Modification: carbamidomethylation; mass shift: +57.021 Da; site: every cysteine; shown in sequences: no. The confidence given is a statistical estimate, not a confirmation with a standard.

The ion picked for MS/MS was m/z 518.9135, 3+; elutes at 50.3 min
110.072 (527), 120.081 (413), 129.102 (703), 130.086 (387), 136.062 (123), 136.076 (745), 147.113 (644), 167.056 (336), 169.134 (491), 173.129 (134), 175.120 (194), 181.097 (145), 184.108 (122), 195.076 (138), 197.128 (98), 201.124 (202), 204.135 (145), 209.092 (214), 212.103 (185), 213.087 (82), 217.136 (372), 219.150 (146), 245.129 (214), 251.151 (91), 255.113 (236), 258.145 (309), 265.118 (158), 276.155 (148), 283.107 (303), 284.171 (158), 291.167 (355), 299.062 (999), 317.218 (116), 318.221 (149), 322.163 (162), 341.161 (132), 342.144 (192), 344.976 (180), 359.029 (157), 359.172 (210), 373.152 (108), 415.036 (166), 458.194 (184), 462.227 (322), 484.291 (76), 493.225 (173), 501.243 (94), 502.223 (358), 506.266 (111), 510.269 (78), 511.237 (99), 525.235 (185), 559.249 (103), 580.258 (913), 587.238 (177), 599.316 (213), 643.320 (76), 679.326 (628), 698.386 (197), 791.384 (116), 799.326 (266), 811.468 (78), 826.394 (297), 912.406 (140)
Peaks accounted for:
ion	m/z
immonium H	110.072
y1-H2O	129.102
y1-NH3	130.086
y1	147.113
b2-NH3	255.113
y2-H2O	258.145
y2	276.155
y5²⁺	322.163
b4	458.194
y4	506.266
b9²⁺	525.235
a5	559.249
b5	587.238
y5	643.320
b7	799.326
b8	912.406
Possible identities:
* RDGEEPDLHMVEK - 99%
Modifications: none; Formula: C64H103N19O24S; Calculated mass: 1553.7144 Da; Precursor mass error: +2.7 ppm; Backbone bonds with an ion: 7 of 12; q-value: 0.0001; Species: Caenorhabditis elegans

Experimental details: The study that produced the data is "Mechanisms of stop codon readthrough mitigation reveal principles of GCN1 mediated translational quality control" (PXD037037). The study's record names Caenorhabditis elegans and Homo sapiens. Digestion protease: trypsin. These are HCD spectra acquired on Q Exactive HF.